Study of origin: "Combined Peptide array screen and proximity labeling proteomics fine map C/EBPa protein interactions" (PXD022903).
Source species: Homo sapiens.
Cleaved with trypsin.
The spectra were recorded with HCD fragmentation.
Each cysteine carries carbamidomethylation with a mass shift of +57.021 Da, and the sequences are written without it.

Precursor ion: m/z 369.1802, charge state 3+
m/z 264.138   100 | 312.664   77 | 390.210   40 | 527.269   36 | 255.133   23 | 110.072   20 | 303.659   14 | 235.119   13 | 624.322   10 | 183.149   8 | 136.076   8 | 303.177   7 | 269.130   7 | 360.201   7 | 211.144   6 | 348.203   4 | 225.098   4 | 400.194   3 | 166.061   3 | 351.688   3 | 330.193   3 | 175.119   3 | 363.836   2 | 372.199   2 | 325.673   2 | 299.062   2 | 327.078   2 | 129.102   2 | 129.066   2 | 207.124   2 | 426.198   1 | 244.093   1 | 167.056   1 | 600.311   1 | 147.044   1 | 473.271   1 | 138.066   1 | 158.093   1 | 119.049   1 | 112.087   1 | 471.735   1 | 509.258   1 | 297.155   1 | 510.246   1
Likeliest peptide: YGADVHTQSK
Match probability: 0.60
Could also be: something unlisted [0.40]
Assigned peaks:
y5 600.311
y9++ 471.735
y1-H2O 129.102
a3 264.138
int(GAD) 244.093
immonium H 110.072
immonium Y 136.076